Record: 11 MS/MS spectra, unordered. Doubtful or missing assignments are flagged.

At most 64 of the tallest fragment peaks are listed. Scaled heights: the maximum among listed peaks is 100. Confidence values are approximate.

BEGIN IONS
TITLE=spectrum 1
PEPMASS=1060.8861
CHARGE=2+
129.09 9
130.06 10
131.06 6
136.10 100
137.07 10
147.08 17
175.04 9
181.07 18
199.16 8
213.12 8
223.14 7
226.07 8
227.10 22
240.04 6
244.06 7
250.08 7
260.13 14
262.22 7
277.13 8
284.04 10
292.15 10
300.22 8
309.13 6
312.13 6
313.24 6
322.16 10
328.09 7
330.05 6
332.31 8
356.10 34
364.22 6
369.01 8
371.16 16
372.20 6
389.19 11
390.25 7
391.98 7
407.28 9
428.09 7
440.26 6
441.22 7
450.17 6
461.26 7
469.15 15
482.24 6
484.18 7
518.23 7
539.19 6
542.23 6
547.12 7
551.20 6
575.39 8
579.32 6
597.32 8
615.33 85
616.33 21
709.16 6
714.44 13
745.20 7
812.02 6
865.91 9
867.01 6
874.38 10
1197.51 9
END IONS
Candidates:
1. SAYQDYDS[+79.9663]DS[+79.9663]DVPEELK (confidence 60%)
2. SAYQDY[+79.9663]DSDS[+79.9663]DVPEELK (confidence 20%)
3. SAYQDY[+79.9663]DS[+79.9663]DSDVPEELK (confidence 15%)
Localization is not certain.
Protein match: Syndetin (Vps50, Q8CI71)
Protein positions: 552-568
Explained peaks for the leading candidate: 147.08 is y1; 260.13 is y2; 389.19 is y3; 518.23 is y4; 615.33 is y5; 714.44 is y6; 322.16 is b3; 450.17 is b4; 129.09 is y1-H2O; 130.06 is y1-NH3; 371.16 is y3-H2O; 597.32 is y5-H2O; 136.10 is immonium Y; 616.33 is y5 isotope

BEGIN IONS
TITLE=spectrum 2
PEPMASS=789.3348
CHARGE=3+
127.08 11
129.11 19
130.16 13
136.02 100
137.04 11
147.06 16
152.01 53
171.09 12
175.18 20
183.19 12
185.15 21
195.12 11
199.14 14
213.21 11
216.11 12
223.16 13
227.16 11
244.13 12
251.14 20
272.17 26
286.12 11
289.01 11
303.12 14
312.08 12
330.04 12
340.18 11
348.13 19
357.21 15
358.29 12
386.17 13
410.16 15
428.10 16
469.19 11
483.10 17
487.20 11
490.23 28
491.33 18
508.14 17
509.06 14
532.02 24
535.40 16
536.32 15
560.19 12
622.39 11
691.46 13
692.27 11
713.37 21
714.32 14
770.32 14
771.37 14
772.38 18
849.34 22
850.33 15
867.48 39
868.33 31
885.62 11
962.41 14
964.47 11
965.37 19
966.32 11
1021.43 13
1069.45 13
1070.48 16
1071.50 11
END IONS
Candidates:
1. HISSS[+79.9663]QELLGDGPPGPGS[+79.9663]PMSR (confidence 35%)
2. HIS[+79.9663]SSQELLGDGPPGPGS[+79.9663]PMSR (confidence 30%)
3. HISS[+79.9663]SQELLGDGPPGPGS[+79.9663]PMSR (confidence 30%)
Localization is not certain.
Protein match: Caskin-1 (Caskin1, Q6P9K8)
Protein positions: 706-727
Explained peaks for the leading candidate: 175.18 is y1; 490.23 is y4; 868.33 is y8; 965.37 is y9; 560.19 is y11^2+; 251.14 is b2; 213.21 is b4^2+; 849.34 is b7; 962.41 is b8; 244.13 is y2-H2O; 713.37 is y7-H3PO4; 770.32 is y8-H3PO4; 867.48 is y9-H3PO4; 964.47 is y10-H3PO4; 223.16 is a2; 966.32 is y9 isotope

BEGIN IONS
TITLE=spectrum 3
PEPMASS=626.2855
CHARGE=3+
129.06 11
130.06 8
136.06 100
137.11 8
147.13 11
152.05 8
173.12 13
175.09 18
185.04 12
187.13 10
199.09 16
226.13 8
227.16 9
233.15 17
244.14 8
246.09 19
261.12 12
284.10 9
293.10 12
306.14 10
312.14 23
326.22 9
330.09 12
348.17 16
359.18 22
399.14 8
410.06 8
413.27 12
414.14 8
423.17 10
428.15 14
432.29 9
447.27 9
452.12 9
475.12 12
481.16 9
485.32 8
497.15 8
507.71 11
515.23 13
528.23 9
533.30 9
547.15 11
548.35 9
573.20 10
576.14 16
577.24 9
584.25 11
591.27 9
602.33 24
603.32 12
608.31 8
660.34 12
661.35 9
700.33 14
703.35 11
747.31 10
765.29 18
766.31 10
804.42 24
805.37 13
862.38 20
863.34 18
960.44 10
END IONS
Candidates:
1. TPVDYIDLPYSSS[+79.9663]PSR (confidence 85%)
2. TPVDYIDLPYS[+79.9663]SSPSR (confidence 5%)
Localization is not certain.
Cleavages seen: 8 of 15
Protein match: Sorbin and SH3 domain-containing protein 1 (Sorbs1, Q62417)
Protein positions: 1189-1204
Explained peaks for the leading candidate: 175.09 is y1; 359.18 is y3; 700.33 is y6; 863.34 is y7; 960.44 is y8; 481.16 is y8^2+; 199.09 is b2; 413.27 is b4; 804.42 is b7; 507.71 is b9^2+; 244.14 is y2-H2O; 428.15 is y4-H3PO4; 515.23 is y5-H3PO4; 765.29 is y7-H3PO4; 862.38 is y8-H3PO4; 602.33 is y6-H3PO4 or y11-H3PO4^2+; 136.06 is immonium Y; 766.31 is y7-H3PO4 isotope; 805.37 is b7 isotope

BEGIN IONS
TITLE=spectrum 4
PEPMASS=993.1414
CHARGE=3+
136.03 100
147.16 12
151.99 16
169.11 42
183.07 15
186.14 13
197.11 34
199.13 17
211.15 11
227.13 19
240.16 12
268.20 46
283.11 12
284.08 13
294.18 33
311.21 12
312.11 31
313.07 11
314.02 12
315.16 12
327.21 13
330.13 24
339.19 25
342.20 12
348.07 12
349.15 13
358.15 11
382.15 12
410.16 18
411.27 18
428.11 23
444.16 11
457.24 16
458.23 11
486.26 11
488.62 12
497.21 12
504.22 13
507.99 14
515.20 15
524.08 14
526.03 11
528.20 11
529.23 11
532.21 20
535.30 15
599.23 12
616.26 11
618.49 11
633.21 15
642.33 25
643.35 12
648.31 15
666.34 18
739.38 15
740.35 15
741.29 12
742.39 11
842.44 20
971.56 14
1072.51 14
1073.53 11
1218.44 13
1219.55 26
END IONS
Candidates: not identified

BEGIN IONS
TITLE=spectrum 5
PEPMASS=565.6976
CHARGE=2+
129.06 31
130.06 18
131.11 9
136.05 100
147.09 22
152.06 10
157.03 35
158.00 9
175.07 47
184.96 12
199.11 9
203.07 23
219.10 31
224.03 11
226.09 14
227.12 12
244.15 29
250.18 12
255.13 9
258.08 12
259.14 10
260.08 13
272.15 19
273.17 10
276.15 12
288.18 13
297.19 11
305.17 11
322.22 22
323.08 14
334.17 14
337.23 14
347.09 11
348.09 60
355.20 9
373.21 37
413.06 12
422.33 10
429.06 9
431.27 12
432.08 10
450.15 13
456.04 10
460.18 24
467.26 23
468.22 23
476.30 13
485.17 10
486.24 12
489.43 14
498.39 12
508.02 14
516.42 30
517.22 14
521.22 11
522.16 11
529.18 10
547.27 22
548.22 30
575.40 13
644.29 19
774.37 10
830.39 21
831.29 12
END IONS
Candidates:
1. SDGES[+79.9663]DSPEK (confidence 90%)
2. SDGESDS[+79.9663]PEK (confidence 5%)
Localization is not certain.
Cleavages seen: 7 of 9
Protein match: Amyloid-beta A4 precursor protein-binding family A member 1 (Apba1, B2RUJ5)
Protein positions: 246-255
Explained peaks for the leading candidate: 147.09 is y1; 276.15 is y2; 373.21 is y3; 460.18 is y4; 575.40 is y5; 203.07 is b2; 260.08 is b3; 129.06 is y1-H2O; 355.20 is y3-H2O; 644.29 is y6-H3PO4; 830.39 is y8-H3PO4; 184.96 is b2-H2O; 175.07 is a2; 516.42 is p-H3PO4^2+; 831.29 is y8-H3PO4 isotope

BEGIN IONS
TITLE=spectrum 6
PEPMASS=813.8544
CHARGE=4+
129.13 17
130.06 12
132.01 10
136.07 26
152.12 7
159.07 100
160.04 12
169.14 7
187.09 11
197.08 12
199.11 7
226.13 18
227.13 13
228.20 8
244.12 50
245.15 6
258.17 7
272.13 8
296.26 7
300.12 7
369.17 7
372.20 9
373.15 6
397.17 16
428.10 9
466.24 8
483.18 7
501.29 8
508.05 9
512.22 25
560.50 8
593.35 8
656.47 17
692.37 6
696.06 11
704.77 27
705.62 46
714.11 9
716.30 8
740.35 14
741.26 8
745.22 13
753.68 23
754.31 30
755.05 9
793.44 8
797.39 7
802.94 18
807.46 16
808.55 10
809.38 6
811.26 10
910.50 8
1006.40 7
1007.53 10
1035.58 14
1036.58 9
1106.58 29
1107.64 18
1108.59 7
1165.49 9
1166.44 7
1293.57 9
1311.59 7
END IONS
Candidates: unassigned

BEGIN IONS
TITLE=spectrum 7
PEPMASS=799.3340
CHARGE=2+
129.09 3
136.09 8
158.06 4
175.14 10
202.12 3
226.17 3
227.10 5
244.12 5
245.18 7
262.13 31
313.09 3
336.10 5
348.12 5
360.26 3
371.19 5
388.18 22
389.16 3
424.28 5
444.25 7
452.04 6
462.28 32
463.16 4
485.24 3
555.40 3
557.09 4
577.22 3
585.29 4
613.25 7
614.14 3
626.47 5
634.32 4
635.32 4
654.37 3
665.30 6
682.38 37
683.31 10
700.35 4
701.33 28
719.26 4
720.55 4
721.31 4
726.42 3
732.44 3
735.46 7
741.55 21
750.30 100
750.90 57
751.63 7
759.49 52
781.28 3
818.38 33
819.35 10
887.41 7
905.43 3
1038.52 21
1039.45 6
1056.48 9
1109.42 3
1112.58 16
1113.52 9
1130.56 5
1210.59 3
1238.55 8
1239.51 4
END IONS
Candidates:
1. SGSRPQS[+79.9663]PSGDAESR (confidence 95%)
Cleavages seen: 9 of 14
Protein match: Kelch repeat and BTB domain-containing protein 11 (Kbtbd11, Q8BNW9)
Protein positions: 314-328
Explained peaks: 175.14 is y1; 262.13 is y2; 462.28 is y4; 577.22 is y5; 634.32 is y6; 818.38 is y8; 1210.59 is y11; 388.18 is b4; 485.24 is b5; 613.25 is b6; 158.06 is y1-NH3; 244.12 is y2-H2O; 245.18 is y2-NH3; 887.41 is y9-H3PO4; 1112.58 is y11-H3PO4; 371.19 is b4-NH3; 682.38 is b7-H3PO4; 1038.52 is b11-H3PO4; 1109.42 is b12-H3PO4; 555.40 is b12-H3PO4^2+; 1238.55 is b13-H3PO4; 360.26 is a4; 585.29 is a6; 750.30 is p-H3PO4^2+; 389.16 is b4 isotope; 463.16 is y4 isotope; 614.14 is b6 isotope; 683.31 is b7-H3PO4 isotope; 819.35 is y8 isotope; 1039.45 is b11-H3PO4 isotope; 1239.51 is b13-H3PO4 isotope

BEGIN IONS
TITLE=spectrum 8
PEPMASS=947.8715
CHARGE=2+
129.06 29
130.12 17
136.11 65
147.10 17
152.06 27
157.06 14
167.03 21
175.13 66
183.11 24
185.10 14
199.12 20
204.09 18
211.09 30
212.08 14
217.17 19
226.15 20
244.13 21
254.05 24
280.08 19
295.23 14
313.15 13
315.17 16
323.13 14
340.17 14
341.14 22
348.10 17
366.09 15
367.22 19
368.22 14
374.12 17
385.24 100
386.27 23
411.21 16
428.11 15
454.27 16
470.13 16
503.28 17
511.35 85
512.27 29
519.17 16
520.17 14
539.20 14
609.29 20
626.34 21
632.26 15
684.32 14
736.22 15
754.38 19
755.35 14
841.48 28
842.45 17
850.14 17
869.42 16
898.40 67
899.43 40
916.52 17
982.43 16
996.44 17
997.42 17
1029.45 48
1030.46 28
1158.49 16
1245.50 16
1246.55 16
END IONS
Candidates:
1. LPS[+79.9663]SSSEMGSQDGS[+79.9663]PLR (confidence 65%)
2. LPSS[+79.9663]SSEMGSQDGS[+79.9663]PLR (confidence 25%)
3. LPSSS[+79.9663]SEMGSQDGS[+79.9663]PLR (confidence 5%)
Localization is not certain.
Protein match: Glutathione hydrolase 7 (Ggt7, Q99JP7)
Protein positions: 70-86
Explained peaks for the leading candidate: 175.13 is y1; 385.24 is y3; 609.29 is y5; 996.44 is y9; 211.09 is b2; 157.06 is y1-H2O; 511.35 is y5-H3PO4; 626.34 is y6-H3PO4; 754.38 is y7-H3PO4; 841.48 is y8-H3PO4; 898.40 is y9-H3PO4; 1029.45 is y10-H3PO4; 1158.49 is y11-H3PO4; 280.08 is b3-H3PO4; 183.11 is a2; 367.22 is b4-H3PO4 or y3-H2O; 454.27 is b5-H3PO4 or y4-H3PO4; 1245.50 is b13-H3PO4 or y12-H3PO4; 386.27 is y3 isotope; 512.27 is y5-H3PO4 isotope; 842.45 is y8-H3PO4 isotope; 1030.46 is y10-H3PO4 isotope

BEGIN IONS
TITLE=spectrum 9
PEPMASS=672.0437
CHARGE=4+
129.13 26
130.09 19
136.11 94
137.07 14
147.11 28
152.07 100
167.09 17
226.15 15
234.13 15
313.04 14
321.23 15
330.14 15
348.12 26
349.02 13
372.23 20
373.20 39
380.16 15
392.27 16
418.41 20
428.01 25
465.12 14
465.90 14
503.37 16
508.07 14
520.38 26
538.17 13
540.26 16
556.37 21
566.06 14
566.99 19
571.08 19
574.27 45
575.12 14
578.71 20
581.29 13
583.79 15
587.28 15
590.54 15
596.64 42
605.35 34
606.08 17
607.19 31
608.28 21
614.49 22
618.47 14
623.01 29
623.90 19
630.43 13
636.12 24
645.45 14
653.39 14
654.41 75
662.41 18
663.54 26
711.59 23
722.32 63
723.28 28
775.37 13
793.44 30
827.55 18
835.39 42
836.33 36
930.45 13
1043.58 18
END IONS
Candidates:
1. LEHS[+79.9663]KESQESADQSDVIDSQASSK (confidence 35%)
2. LEHSKES[+79.9663]QESADQSDVIDSQASSK (confidence 35%)
3. LEHSKESQES[+79.9663]ADQSDVIDSQASSK (confidence 25%)
Localization is not certain.
Protein match: Osteopontin (Spp1, P10923)
Protein positions: 225-248
Explained peaks for the leading candidate: 147.11 is y1; 234.13 is y2; 321.23 is y3; 392.27 is y4; 520.38 is y5; 607.19 is y6; 722.32 is y7; 835.39 is y8; 418.41 is y8^2+; 380.16 is b3; 618.47 is b10^2+; 711.59 is b12^2+; 775.37 is b13^2+; 129.13 is y1-H2O; 793.44 is b7-H3PO4; 662.41 is b12-H3PO4^2+; 827.55 is b15-H3PO4^2+; 723.28 is y7 isotope

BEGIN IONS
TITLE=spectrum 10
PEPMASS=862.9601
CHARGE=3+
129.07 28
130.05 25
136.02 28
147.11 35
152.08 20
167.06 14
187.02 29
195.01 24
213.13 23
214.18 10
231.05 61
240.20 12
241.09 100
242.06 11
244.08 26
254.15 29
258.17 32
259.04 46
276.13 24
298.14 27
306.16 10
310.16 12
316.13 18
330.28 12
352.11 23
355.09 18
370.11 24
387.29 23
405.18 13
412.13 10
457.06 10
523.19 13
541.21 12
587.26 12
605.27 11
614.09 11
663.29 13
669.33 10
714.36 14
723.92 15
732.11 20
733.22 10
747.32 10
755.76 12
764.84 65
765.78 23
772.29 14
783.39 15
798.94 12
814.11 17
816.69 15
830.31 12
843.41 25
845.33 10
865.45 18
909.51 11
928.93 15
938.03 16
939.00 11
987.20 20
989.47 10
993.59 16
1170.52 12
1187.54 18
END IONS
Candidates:
1. EEEEGGEGEEEDT[+79.9663]KES[+79.9663]EEEEK (confidence 99%)
Cleavages seen: 5 of 20
Protein match: Neurofilament light polypeptide (Nefl, P08551)
Protein positions: 508-528
Explained peaks: 147.11 is y1; 276.13 is y2; 405.18 is y3; 663.29 is y5; 259.04 is b2; 129.07 is y1-H2O; 258.17 is y2-H2O; 989.47 is y8-H3PO4; 1170.52 is y9-H3PO4; 772.29 is y12-H3PO4^2+; 865.45 is y14-H3PO4^2+; 241.09 is b2-H2O; 370.11 is b3-H2O; 231.05 is a2

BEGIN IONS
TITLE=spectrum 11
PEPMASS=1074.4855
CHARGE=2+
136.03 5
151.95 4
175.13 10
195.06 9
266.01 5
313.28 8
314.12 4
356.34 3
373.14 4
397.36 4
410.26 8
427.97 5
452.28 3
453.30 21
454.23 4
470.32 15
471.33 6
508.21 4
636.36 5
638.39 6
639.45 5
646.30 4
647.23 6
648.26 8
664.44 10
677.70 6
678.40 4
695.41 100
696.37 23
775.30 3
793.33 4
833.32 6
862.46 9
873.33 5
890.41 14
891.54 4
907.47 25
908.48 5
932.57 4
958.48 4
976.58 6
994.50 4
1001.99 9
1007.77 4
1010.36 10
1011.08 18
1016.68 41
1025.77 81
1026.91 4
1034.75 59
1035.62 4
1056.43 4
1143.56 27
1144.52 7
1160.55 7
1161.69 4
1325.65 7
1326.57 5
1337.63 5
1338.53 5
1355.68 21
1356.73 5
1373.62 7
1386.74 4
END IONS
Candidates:
1. GHAGGQRPEPSS[+79.9663]PDGPAPPTR (confidence 55%)
2. GHAGGQRPEPS[+79.9663]SPDGPAPPTR (confidence 40%)
Localization is not certain.
Protein match: GTP-binding protein REM 2 (Rem2, Q8VEL9)
Protein positions: 285-305
Explained peaks for the leading candidate: 175.13 is y1; 373.14 is y3; 470.32 is y4; 638.39 is y6; 695.41 is y7; 907.47 is y9; 195.06 is b2; 266.01 is b3; 508.21 is b6; 664.44 is b7; 890.41 is b9; 1338.53 is b13; 452.28 is y4-H2O; 453.30 is y4-NH3; 793.33 is y8-NH3; 976.58 is y10-H3PO4; 1160.55 is y12-H3PO4; 1386.74 is y14-H3PO4; 646.30 is b7-H2O; 647.23 is b7-NH3; 873.33 is b9-NH3; 1143.56 is b12-H3PO4; 1355.68 is b14-H3PO4; 636.36 is a7; 862.46 is a9; 1025.77 is p-H3PO4^2+; 454.23 is y4-NH3 isotope; 471.33 is y4 isotope; 696.37 is y7 isotope; 891.54 is b9 isotope; 908.48 is y9 isotope; 1161.69 is y12-H3PO4 isotope; 1356.73 is b14-H3PO4 isotope

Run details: This one is from Mus musculus. Instrument used: Orbitrap Fusion Lumos. Low-resolution MS/MS; allow 0.5 m/z on fragment masses.